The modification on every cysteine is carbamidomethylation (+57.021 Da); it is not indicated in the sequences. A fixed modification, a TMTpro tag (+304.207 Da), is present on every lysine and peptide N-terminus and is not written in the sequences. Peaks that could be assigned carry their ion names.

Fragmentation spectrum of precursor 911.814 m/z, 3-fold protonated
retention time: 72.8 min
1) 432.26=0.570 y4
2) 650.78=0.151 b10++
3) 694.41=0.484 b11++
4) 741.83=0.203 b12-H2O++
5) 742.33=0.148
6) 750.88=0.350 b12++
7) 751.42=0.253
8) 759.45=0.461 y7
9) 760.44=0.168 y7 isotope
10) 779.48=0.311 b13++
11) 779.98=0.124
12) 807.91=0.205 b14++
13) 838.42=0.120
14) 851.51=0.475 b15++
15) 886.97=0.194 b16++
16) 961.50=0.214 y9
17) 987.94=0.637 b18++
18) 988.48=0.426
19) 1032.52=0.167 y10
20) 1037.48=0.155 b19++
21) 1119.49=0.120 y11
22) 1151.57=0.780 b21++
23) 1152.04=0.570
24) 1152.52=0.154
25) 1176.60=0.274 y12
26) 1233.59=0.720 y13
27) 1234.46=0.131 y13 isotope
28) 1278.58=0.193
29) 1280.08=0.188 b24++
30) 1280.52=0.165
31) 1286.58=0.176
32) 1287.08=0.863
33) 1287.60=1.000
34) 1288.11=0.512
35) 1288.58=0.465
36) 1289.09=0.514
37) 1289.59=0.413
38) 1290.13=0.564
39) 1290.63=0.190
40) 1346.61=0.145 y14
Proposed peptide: NAARPAVANMSLGGSASDVLDSAVR
Est. probability: 0.90
Modified residues: only the fixed ones
Formula: C107[13C]7H194N34[15N]2O39S
Monoisotopic mass: 2732.4200 Da
Bonds covered: 11 of 24
Protein's organism: Streptomyces formicae
Precursor neutral mass: 2732.420 Da
Order taken from the database: N1-M10, S17-D18, L20-D21, S22-V24

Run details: Organism of origin: Streptomyces formicae. Sample conditions: material: whole-cell biomass; medium: SFM agar; time: 5 days growth. Protease: trypsin. Instrument used: Orbitrap Eclipse. Fragmentation used: CID. Fragments were measured at unit resolution, so match them within 0.5 m/z.